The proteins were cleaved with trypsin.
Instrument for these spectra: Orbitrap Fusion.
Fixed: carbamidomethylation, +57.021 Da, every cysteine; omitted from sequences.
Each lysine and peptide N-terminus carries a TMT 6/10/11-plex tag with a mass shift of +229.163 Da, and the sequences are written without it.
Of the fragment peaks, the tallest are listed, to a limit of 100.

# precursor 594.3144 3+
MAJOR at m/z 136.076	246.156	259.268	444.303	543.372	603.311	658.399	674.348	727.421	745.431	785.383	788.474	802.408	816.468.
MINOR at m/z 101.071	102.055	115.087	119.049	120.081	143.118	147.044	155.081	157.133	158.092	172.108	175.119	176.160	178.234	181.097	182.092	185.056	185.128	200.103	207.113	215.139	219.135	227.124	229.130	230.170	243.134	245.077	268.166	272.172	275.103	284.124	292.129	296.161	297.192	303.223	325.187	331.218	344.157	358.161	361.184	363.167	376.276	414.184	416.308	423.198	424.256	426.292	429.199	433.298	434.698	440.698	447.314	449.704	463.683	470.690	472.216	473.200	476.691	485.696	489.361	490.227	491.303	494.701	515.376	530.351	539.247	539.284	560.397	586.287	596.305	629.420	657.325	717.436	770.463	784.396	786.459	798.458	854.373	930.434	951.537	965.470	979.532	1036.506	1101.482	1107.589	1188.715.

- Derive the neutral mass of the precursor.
  Subtract 1.00728 from the m/z and multiply the result by 3: 1779.921 Da.

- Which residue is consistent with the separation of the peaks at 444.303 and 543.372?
  The gap comes to 99.069. The residue that fits is valine (V), residue mass 99.068.

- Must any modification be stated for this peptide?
  No reportable modification.

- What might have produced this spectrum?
  TLVDSAYQAIEDAR (99%)

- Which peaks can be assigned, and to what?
    136.076 Imm-Y
  816.468 b6
  246.156 y2
  658.399 b4
  745.431 b5
  674.348 y6
  727.421 b5-H2O
  444.303 b2
  603.311 y5
  543.372 b3
  802.408 y7
  785.383 y7-NH3
  788.474 a6
  798.458 b6-H2O
  490.227 y4
  175.119 y1
  979.532 b7
  965.470 y8
  361.184 y3
  331.218 b1
  230.170 whole tag
  292.129 internal YQ
  784.396 y7-H2O
  181.097 y3++
  717.436 a5
  951.537 a7
  101.071 Imm-Q
  158.092 y1-NH3
  229.130 y2-NH3
  157.133 internal AI-CO
  416.308 a2
  344.157 y3-NH3
  363.167 internal AYQ
  515.376 a3
  200.103 internal QA
  358.161 internal IED
  472.216 y4-H2O
  473.200 y4-NH3
  1107.589 b8
  185.128 internal AI
  429.199 internal AIED
  243.134 internal IE
  245.077 internal ED
  303.223 a1
  172.108 internal QA-CO
  426.292 b2-H2O
  586.287 y5-NH3
  102.055 Imm-E
  215.139 internal IE-CO
  657.325 y6-NH3
  1036.506 y9

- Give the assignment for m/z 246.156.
  The ion observed at m/z 246.156 is y2. It represents the last 2 residues (AR), charge 1+.

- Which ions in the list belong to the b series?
  b1, b2, b3, b4, b5, b6, b7 and b8.

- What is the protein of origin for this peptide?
  Uncharacterized protein YpzA (ypzA, O32007), residues 40 to 53.

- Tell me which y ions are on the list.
  y1, y2, y3, y4, y5, y6, y7, y8 and y9.